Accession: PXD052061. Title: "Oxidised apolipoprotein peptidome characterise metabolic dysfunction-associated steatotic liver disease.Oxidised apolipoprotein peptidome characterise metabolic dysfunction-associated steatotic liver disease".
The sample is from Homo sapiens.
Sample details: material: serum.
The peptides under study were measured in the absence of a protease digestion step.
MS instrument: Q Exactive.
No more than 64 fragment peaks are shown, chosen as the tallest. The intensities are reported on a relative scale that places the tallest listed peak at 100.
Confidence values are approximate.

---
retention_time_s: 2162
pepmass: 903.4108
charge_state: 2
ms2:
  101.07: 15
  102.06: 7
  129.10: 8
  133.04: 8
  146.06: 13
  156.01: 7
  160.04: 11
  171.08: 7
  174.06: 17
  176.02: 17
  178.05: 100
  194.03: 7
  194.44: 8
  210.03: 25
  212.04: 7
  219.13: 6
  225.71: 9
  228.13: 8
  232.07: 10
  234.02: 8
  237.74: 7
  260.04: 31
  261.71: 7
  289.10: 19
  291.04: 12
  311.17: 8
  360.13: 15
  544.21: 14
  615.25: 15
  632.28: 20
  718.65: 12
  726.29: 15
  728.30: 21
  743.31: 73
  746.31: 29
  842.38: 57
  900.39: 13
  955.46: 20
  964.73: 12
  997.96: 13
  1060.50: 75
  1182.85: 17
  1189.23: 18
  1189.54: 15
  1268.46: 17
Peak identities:
m/z 101.07: imm(Q)
m/z 102.06: imm(E)
m/z 133.04: imm(C(cam))
m/z 219.13: y2
m/z 232.07: b2
m/z 360.13: b3
m/z 544.21: int PGC(cam)TQ
m/z 615.25: int PGC(cam)TQA
m/z 728.30: b7-H2O
m/z 746.31: b7
m/z 900.39: b9
m/z 1060.50: y10
m/z 1189.54: y11
Peptide: AC(cam)QSLGEPGC(cam)TQAQVLS (confidence 0.90)
Chemical formula: C72H120N22O28S2
Mass error: -0.7 ppm
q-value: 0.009
Organism: Homo sapiens
Precursor neutral mass: 1804.807 Da
Stretches of unproven order: A1-C2, S4-G6, P8-G9, C10-V15, L16-S17